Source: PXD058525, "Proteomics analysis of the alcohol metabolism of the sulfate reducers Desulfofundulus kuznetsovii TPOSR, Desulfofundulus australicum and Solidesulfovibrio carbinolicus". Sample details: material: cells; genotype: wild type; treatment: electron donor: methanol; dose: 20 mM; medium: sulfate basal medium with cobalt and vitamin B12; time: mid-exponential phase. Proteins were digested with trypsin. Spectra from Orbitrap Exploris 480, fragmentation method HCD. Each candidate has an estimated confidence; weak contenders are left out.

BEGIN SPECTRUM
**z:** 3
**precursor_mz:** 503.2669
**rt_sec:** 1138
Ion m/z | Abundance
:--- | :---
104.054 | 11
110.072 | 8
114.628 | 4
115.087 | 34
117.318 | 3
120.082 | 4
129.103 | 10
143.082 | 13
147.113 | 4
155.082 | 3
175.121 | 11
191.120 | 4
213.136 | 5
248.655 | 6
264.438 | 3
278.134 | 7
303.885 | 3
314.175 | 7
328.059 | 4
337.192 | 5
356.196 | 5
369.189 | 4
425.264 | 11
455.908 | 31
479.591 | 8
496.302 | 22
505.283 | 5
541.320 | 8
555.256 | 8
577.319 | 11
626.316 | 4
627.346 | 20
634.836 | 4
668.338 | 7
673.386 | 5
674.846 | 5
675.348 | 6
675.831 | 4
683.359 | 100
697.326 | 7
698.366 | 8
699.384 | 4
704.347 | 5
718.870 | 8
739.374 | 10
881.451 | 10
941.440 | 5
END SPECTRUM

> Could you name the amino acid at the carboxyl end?
That is arginine (R).

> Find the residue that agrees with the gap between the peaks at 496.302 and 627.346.
The distance between the peaks is 131.044, which fits the residue mass of methionine (M), 131.040.

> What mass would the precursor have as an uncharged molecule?
Mass (neutral) 1506.779 Da, computed as (m/z − 1.00728) × 3.

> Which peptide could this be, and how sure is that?
AAPDRADLAMAHIR - almost certain

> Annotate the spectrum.
M immonium (104.054), H immonium (110.072), a2 (115.087), b2 (143.082), y1 (175.121), y3^2+ (213.136), y4^2+ (248.655), y5^2+ (314.175), PDR internal (369.189), y3 (425.264), y12^3+ (455.908), y13^3+ (479.591), y4 (496.302), PDRAD internal (555.256), y10^2+ (577.319), y11-NH3^2+ (626.316), y5 (627.346), y11^2+ (634.836), PDRADL internal (668.338), y12-NH3^2+ (674.846), y12-NH3^2+ iso1 (675.348), y12^2+ (683.359), b7 (697.326), y13^2+ (718.870), b9 (881.451)